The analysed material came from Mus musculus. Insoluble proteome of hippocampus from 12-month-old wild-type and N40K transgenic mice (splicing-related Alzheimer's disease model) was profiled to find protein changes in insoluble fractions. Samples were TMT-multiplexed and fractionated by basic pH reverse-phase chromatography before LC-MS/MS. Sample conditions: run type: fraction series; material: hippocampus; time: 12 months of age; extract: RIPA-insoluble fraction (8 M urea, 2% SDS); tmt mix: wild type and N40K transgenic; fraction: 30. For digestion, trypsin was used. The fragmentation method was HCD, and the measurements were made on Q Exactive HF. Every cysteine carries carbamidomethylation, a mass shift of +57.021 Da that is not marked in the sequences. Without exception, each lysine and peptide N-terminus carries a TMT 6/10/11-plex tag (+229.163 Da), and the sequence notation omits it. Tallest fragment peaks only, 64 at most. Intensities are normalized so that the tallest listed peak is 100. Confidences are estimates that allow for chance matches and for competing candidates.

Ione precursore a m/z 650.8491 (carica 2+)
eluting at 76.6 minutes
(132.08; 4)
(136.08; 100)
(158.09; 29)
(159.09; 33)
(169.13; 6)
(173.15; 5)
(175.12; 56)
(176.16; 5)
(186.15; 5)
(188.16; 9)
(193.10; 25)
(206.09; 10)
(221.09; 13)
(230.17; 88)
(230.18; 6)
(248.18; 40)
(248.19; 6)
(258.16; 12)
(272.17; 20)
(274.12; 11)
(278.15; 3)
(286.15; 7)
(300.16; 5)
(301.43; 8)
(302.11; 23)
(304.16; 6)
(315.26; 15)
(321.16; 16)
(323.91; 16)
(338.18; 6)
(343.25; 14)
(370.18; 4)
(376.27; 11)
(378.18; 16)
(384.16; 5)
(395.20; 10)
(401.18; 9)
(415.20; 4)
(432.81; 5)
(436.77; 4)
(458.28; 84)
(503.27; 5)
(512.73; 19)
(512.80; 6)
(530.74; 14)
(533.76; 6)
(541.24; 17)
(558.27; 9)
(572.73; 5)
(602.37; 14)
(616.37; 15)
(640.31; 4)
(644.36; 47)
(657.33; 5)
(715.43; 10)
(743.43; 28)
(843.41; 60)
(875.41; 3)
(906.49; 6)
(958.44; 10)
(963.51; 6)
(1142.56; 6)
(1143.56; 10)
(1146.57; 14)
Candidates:
1. LDWVYGYR: 99%
Formula: C60[13C]4H90N13[15N]O15
Share of listed intensity explained: 73%
Cleavages seen: 7 of 7
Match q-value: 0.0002
Precursor neutral mass: 1299.684 Da
Residues the ladder does not order: none
Assigned peaks: 136.08 Y immonium | 158.09 y1-NH3 | 159.09 W immonium | 175.12 y1 | 193.10 int(YG-CO) | 221.09 int(YG) | 230.17 whole tag | 258.16 int(WV-CO) | 274.12 int(DW-CO) | 286.15 int(WV) | 302.11 int(DW) | 315.26 a1 | 321.16 y2-NH3 | 338.18 y2 | 343.25 b1 | 378.18 y3-NH3 | 384.16 int(YGY) | 395.20 y3 | 401.18 int(DWV) | 458.28 b2 | 541.24 y4-NH3 | 558.27 y4 | 616.37 a3 | 640.31 y5-NH3 | 644.36 b3 | 657.33 y5 | 715.43 a4 | 743.43 b4 | 843.41 y6 | 906.49 b5 | 958.44 y7 | 963.51 b6